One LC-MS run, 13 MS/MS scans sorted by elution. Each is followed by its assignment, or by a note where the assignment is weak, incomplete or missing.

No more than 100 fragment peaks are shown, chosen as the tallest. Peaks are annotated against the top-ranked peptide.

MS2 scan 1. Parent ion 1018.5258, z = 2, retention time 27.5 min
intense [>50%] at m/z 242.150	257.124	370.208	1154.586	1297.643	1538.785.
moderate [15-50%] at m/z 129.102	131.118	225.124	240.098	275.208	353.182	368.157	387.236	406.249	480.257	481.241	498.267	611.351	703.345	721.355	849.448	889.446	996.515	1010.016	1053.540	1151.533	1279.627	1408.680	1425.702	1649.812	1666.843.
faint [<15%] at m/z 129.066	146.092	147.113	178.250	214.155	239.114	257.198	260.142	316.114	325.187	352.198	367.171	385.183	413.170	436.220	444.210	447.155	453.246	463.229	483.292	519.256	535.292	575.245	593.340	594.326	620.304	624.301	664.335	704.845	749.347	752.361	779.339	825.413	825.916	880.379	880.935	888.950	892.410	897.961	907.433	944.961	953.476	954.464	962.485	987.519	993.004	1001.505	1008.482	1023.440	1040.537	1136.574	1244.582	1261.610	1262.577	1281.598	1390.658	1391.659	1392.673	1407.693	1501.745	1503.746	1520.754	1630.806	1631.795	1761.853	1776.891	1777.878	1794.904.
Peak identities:
147.11  y1
275.21  y2
406.25  y3
535.29  y4
664.34  y5
721.36  y6
849.45  y7
996.52  y8
1053.54  y9
1154.59  y10
1297.64  y11
1425.70  y12
1538.79  y13
1666.84  y14
1794.90  y15
897.96  y15(2+)
242.15  b2
370.21  b3
498.27  b4
611.35  b5
1040.54  b9
1630.81  b14
1761.85  b15
129.10  y1-H2O
257.20  y2-H2O
703.35  y6-H2O
1136.57  y10-H2O
1279.63  y11-H2O
1407.69  y12-H2O
1408.68  y12-NH3
704.85  y12-NH3(2+)
1649.81  y14-NH3
825.41  y14-NH3(2+)
1776.89  y15-H2O
1777.88  y15-NH3
888.95  y15-H2O(2+)
889.45  y15-NH3(2+)
953.48  y16-NH3(2+)
225.12  b2-NH3
352.20  b3-H2O
353.18  b3-NH3
480.26  b4-H2O
481.24  b4-NH3
593.34  b5-H2O
594.33  b5-NH3
214.16  a2
1010.02  p-NH3(2+)
257.12  int(QQ)
260.14  int(MK)
316.11  int(GEE)
385.18  int(QQQ)
444.21  int(KGEE)
447.16  int(GEEM)
825.92  y14-NH3(2+) iso1
1631.80  b14 iso1
Ranked matches:
  LQQQLQE(+14.02)TGFKGEEMKK, probability 0.90
Intensity explained: 74%
Cleavages seen: 15 of 16

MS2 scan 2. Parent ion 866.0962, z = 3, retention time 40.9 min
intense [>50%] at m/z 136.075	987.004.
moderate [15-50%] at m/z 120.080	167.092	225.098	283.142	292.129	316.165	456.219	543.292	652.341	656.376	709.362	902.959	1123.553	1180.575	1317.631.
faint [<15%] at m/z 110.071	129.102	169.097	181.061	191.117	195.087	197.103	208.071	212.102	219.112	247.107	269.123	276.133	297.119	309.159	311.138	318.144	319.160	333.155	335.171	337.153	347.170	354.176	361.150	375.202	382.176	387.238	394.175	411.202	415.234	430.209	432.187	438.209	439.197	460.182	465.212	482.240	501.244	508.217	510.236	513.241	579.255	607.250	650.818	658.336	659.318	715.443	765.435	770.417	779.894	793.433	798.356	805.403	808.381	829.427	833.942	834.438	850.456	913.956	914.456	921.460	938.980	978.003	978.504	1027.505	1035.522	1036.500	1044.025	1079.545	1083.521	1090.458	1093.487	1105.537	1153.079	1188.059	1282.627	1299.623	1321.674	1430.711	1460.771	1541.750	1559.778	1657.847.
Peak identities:
319.16  y3
456.22  y4
652.34  y6
1123.55  y10
1317.63  y11
659.32  y11(2+)
1430.71  y12
779.89  y13(2+)
1657.85  y14
829.43  y14(2+)
902.96  y15(2+)
987.00  y17(2+)
1044.03  y18(2+)
1079.55  y19(2+)
1153.08  y20(2+)
292.13  b3
439.20  b4
510.24  b5
129.10  y1-H2O
438.21  y4-H2O
1105.54  y10-H2O
1299.62  y11-H2O
1541.75  y13-NH3
978.00  y17-H2O(2+)
607.25  b6-NH3
411.20  a4
482.24  a5
167.09  int(HG-CO)
169.10  int(PA)
191.12  int(FA-CO)
195.09  int(HG)
212.10  int(NP)
219.11  int(FA)
283.14  int(YF-CO)
311.14  int(YF)
316.17  int(PAF)
333.16  int(FAN)
354.18  int(ANPA)
375.20  int(FVQ)
382.18  int(AYF)
415.23  int(PAFV)
430.21  int(FANP)
543.29  int(PAFVQ)
656.38  int(PAFVQI)
110.07  imm. H
120.08  imm. F
136.08  imm. Y
978.50  y17-H2O(2+) iso1
Ranked matches:
  GAYFANPAFVQIH(+57.02)PTC(+57.02)IPVHGDK, probability 0.65
  GAYFANPAFVQIHPTC(+57.02)IPVH(+57.02)GDK, probability 0.05
These differ only in where the modification sits.

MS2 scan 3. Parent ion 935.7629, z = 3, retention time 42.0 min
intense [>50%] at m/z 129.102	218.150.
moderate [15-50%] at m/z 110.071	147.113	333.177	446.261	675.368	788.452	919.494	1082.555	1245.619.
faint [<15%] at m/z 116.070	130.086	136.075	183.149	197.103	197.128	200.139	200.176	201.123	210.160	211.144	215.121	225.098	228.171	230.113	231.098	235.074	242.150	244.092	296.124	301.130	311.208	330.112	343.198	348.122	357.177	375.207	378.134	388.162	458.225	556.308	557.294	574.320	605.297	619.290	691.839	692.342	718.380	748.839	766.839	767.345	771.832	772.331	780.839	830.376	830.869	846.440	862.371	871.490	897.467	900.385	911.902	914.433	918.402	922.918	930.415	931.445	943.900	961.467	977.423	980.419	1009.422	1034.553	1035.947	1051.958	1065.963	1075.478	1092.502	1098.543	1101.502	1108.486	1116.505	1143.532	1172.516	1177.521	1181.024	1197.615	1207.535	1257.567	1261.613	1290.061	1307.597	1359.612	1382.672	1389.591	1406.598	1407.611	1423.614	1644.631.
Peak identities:
147.11  y1
218.15  y2
333.18  y3
446.26  y4
574.32  y5
675.37  y6
788.45  y7
919.49  y8
1082.56  y9
1245.62  y10
1382.67  y11
691.84  y11(2+)
922.92  y15(2+)
980.42  y16(2+)
228.17  b2
375.21  b3
605.30  b5
718.38  b6
846.44  b7
961.47  b8
1092.50  b9
1207.54  b10
1423.61  b12
780.84  b13(2+)
862.37  b14(2+)
943.90  b15(2+)
1009.42  b16(2+)
1065.96  b17(2+)
129.10  y1-H2O
130.09  y1-NH3
200.14  y2-H2O
201.12  y2-NH3
215.12  y4-NH3(2+)
556.31  y5-H2O
557.29  y5-NH3
1035.95  y17-NH3(2+)
210.16  b2-H2O
211.14  b2-NH3
311.21  b3-CH4SO
897.47  b8-CH4SO
1075.48  b9-NH3
1143.53  b10-CH4SO
1359.61  b12-CH4SO
771.83  b13-H2O(2+)
772.33  b13-NH3(2+)
200.18  a2
914.43  p-CH4SO(3+)
197.10  int(SH-CO)
225.10  int(SH)
230.11  int(TQ)
231.10  int(SE(+14.02))
235.07  int(M(+15.99)S)
242.15  int(LQ)
244.09  int(QD)
301.13  int(HY)
343.20  int(ITQ)
357.18  int(LQD)
378.13  int(M(+15.99)SE(+14.02))
388.16  int(SHY)
458.23  int(TQLD)
110.07  imm. H
136.08  imm. Y
692.34  y11(2+) iso1
Ranked matches:
  KVM(+15.99)SE(+14.02)LQDMDESHYYMITQLDAK, probability 0.90
Intensity explained: 79%
Cleavages seen: 19 of 22

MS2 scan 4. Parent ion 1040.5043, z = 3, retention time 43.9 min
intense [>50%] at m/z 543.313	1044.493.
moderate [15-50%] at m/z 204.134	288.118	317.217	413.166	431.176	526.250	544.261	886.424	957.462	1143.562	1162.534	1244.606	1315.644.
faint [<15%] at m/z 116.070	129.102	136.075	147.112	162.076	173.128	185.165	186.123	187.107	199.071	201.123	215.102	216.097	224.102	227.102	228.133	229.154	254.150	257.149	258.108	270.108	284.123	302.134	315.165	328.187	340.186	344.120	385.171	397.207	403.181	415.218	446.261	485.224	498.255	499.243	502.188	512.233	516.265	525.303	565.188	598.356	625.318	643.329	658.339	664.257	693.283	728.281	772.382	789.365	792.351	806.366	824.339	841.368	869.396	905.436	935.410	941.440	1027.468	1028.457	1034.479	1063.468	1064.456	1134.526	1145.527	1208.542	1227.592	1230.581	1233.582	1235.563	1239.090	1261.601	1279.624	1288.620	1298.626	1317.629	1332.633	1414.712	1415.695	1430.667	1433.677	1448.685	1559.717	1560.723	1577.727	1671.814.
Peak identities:
147.11  y1
204.13  y2
317.22  y3
446.26  y4
543.31  y5
658.34  y6
772.38  y7
886.42  y8
957.46  y9
1044.49  y10
1143.56  y11
1244.61  y12
1315.64  y13
1414.71  y14
1671.81  y16
1239.09  y23(2+)
1288.62  y24(2+)
288.12  b3
431.18  b4
544.26  b5
643.33  b6
1448.69  b13
1577.73  b14
789.37  b14(2+)
129.10  y1-H2O
186.12  y2-H2O
187.11  y2-NH3
525.30  y5-H2O
869.40  y8-NH3
1027.47  y10-NH3
1227.59  y12-NH3
1298.63  y13-NH3
1230.58  y23-NH3(2+)
1279.62  y24-H2O(2+)
199.07  b2-H2O
270.11  b3-H2O
413.17  b4-H2O
526.25  b5-H2O
625.32  b6-H2O
1430.67  b13-H2O
1559.72  b14-H2O
403.18  a4
516.27  a5
173.13  int(TV-CO)
201.12  int(TV)
215.10  int(AE(+14.02))
227.10  int(PE)
228.13  int(QV)
229.15  int(E(+14.02)I-CO)
257.15  int(E(+14.02)I)
258.11  int(EQ)
284.12  int(SAE(+14.02)-H2O)
302.13  int(SAE(+14.02))
328.19  int(AE(+14.02)I)
340.19  int(PEI)
344.12  int(NND)
397.21  int(PEIG)
415.22  int(SAE(+14.02)I)
136.08  imm. Y
1560.72  b14-H2O iso1
Ranked matches:
  ESAE(+14.02)IVGDNYDKIEQVATVSANNDPEIGK, probability 0.85
  E(+14.02)SAEIVGDNYDKIEQVATVSANNDPEIGK, probability 0.05
These differ only in where the modification sits.
Intensity explained: 74%
Cleavages seen: 20 of 28

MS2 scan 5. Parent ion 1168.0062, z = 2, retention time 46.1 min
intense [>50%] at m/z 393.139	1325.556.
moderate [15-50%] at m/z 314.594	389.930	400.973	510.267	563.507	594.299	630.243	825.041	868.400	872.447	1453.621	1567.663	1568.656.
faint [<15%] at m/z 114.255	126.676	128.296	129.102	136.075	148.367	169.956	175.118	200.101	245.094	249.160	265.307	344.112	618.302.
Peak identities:
175.12  y1
594.30  y5
868.40  y7
1325.56  y11
1453.62  y13
1567.66  y14
393.14  b3
136.08  imm. Y
1568.66  y14 iso1
Ranked matches:
  YNDVYINGAPMNDME(+14.02)SGQFR, probability 0.40

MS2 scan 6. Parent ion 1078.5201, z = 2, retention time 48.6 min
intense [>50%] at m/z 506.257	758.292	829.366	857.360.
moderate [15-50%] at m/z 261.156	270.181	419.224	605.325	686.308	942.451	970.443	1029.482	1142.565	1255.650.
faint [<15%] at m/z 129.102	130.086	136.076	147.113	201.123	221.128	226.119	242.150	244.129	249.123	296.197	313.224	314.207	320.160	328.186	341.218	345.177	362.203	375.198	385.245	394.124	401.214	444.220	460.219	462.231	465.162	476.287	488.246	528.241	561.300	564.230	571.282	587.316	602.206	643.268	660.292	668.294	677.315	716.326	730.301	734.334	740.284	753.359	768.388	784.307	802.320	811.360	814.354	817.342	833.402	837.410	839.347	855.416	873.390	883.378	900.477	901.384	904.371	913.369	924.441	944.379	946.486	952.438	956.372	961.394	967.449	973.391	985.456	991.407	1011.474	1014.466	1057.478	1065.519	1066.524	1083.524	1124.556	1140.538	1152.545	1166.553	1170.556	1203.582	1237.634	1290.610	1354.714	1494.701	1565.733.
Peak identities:
147.11  y1
261.16  y2
362.20  y3
419.22  y4
506.26  y5
605.33  y6
768.39  y7
855.42  y8
942.45  y9
1029.48  y10
1142.57  y11
1255.65  y12
1354.71  y13
201.12  b2
314.21  b3
385.25  b4
802.32  b7
901.38  b8
1014.47  b9
129.10  y1-H2O
130.09  y1-NH3
244.13  y2-NH3
345.18  y3-NH3
401.21  y4-H2O
488.25  y5-H2O
587.32  y6-H2O
837.41  y8-H2O
924.44  y9-H2O
1011.47  y10-H2O
1124.56  y11-H2O
1237.63  y12-H2O
296.20  b3-H2O
784.31  b7-H2O
883.38  b8-H2O
873.39  a8
328.19  int(DVL)
136.08  imm. Y
Ranked matches:
  VTLAYDDVLLSSSYVSGTNK and an aluminium ion in place of three protons (+23.958 Da), position not fixed by the fragments, probability 0.90

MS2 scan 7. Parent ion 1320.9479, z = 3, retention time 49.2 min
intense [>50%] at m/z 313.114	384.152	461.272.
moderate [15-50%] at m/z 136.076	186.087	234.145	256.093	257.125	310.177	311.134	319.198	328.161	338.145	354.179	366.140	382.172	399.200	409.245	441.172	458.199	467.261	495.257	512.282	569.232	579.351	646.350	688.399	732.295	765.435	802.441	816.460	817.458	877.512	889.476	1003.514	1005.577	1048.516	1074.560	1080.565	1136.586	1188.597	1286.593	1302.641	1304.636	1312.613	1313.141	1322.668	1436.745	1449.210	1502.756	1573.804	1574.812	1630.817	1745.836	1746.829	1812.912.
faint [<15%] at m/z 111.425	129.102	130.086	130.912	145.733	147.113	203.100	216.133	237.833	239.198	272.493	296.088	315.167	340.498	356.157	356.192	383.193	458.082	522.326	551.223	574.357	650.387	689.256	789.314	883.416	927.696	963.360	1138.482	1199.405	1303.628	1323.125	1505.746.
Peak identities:
147.11  y1
310.18  y2
409.25  y3
522.33  y4
579.35  y5
650.39  y6
877.51  y8
1005.58  y9
1436.75  y13
1573.80  y14
1080.57  y19(2+)
256.09  b2
313.11  b3
384.15  b4
441.17  b5
569.23  b6
732.30  b7
789.31  b8
129.10  y1-H2O
130.09  y1-NH3
296.09  b3-NH3
366.14  b4-H2O
551.22  b6-H2O
356.16  a4
186.09  int(GAG)
257.13  int(AGQ)
356.19  int(QLN)
136.08  imm. Y
1574.81  y14 iso1
Ranked matches:
  (+26.02)-NDGAGQYGYNAYSNGDQPVYNIHNSMVQLNAGIVYK, probability 0.90
Intensity explained: 40%
Cleavages seen: 18 of 35

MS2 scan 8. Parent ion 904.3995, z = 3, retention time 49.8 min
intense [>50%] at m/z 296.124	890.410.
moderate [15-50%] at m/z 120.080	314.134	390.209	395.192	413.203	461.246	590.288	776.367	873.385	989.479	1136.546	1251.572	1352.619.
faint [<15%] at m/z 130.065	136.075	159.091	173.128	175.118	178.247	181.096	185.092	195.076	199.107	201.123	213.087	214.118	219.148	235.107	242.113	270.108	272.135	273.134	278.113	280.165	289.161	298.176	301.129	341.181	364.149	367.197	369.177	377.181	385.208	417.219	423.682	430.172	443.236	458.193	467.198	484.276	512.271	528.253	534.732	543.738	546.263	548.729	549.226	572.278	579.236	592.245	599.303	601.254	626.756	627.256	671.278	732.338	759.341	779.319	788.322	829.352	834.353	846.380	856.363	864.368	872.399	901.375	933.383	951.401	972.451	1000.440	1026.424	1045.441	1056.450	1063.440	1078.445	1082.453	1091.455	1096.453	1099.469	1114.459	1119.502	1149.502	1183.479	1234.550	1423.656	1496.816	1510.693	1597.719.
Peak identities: no assignments
Ranked matches: unassigned

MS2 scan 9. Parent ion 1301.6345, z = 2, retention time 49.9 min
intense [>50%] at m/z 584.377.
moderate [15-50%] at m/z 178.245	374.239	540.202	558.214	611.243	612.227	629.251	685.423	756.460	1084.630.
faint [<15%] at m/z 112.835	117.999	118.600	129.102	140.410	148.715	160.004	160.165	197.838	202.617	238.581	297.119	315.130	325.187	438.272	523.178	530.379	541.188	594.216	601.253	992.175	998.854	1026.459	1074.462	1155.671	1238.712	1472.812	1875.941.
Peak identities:
374.24  y3
584.38  y5
685.42  y6
756.46  y7
1084.63  y11
1155.67  y12
1472.81  y15
315.13  b3
558.21  b6
629.25  b7
129.10  y1-H2O
1238.71  y13-CH4SO
297.12  b3-H2O
540.20  b6-H2O
541.19  b6-NH3
611.24  b7-H2O
612.23  b7-NH3
601.25  a7
325.19  int(PIN)
438.27  int(PINL)
Ranked matches:
  (+42.01)-SNAGEGAVAESDGIM(+15.99)AGSALATPINLK, probability 0.30

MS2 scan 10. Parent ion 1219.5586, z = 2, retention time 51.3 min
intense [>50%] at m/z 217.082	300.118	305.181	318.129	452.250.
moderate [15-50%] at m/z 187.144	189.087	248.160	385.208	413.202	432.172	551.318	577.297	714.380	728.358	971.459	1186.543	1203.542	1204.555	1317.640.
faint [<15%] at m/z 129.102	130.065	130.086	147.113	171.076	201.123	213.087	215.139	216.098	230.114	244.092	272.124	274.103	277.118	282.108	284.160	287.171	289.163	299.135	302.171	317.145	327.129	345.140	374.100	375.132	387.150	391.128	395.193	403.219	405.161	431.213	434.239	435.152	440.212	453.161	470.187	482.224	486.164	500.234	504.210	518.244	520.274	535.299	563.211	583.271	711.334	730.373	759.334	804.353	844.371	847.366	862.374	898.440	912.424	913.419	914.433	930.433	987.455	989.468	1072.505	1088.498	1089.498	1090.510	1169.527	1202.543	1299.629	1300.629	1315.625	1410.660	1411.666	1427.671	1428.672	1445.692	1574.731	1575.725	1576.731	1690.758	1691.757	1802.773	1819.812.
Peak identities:
147.11  y1
248.16  y2
305.18  y3
452.25  y4
551.32  y5
714.38  y6
989.47  y8
1090.51  y9
1204.56  y10
1317.64  y11
1445.69  y12
1576.73  y13
1691.76  y14
1819.81  y15
217.08  b2
318.13  b3
431.21  b4
518.24  b5
862.37  b8
129.10  y1-H2O
130.09  y1-NH3
287.17  y3-H2O
434.24  y4-H2O
914.43  y7-H2O
971.46  y8-H2O
1072.51  y9-H2O
1186.54  y10-H2O
1299.63  y11-H2O
1300.63  y11-NH3
1428.67  y12-NH3
300.12  b3-H2O
413.20  b4-H2O
500.23  b5-H2O
844.37  b8-H2O
189.09  a2
403.22  a4
187.14  int(TI-CO)
201.12  int(IS)
215.14  int(TI)
216.10  int(NT)
230.11  int(TQ)
244.09  int(QD)
284.16  int(TIS-H2O)
299.14  int(STQ-H2O)
302.17  int(TIS)
317.15  int(STQ)
327.13  int(TQD-H2O)
345.14  int(TQD)
375.13  int(QDM)
432.17  int(STQD)
Ranked matches:
  SETISTQDMQLNTGW(+31.99)YVFGTK, probability 0.90
Intensity explained: 71%
Cleavages seen: 18 of 20

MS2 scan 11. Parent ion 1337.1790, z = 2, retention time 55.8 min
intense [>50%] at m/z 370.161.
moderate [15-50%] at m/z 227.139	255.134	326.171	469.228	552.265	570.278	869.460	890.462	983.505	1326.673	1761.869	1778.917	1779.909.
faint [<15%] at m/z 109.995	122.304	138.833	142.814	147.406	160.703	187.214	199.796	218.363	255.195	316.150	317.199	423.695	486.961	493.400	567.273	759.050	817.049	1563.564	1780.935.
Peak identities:
869.46  y7
983.51  y8
1326.67  y11
1778.92  y15
255.13  b2
370.16  b3
469.23  b4
570.28  b5
552.27  b5-H2O
227.14  a2
316.15  int(DVT)
326.17  int(PID)
1779.91  y15 iso1
Ranked matches:
  (+26.02)-DLDVTPIDPNLQTEINPNHLFNK, probability 0.40

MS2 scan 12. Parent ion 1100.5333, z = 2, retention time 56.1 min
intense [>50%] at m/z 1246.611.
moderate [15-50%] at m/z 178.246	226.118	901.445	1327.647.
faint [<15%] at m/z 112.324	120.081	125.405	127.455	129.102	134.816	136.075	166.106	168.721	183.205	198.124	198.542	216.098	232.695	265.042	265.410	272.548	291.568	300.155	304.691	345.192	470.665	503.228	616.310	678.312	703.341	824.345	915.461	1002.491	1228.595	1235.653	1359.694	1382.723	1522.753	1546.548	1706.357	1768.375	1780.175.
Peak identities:
503.23  y5
616.31  y6
703.34  y7
901.45  y9
1002.49  y10
1246.61  y12
1359.69  y13
1522.75  y14
216.10  b2
678.31  b6
129.10  y1-H2O
1228.60  y12-H2O
824.35  b7-NH3
300.16  int(EGL)
120.08  imm. F
136.08  imm. Y
Ranked matches:
  TNYEGLYIPFTPTSIMD(-18.01)GAK, probability 0.35

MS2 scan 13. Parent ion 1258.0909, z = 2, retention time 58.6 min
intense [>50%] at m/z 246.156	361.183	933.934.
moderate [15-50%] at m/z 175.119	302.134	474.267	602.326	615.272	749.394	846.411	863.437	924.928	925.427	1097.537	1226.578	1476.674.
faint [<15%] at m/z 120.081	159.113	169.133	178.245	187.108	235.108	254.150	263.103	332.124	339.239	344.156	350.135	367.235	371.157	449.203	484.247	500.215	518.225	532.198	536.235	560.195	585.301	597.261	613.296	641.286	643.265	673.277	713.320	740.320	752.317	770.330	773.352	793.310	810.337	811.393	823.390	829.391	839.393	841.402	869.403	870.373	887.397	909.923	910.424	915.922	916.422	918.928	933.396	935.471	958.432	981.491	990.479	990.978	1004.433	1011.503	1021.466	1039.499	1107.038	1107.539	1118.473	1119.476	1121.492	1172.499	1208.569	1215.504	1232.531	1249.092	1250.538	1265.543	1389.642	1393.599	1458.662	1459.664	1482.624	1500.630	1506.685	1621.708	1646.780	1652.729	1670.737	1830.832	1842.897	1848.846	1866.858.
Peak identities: no assignments
Ranked matches: unassigned

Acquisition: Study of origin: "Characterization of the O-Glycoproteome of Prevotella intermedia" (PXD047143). This sample is of Prevotella intermedia ATCC 25611 = DSM 20706 origin. Sample conditions: strain: ATCC 25611. Peptides were generated by digestion with trypsin. Measurements were performed with Orbitrap Fusion Lumos as the instrument.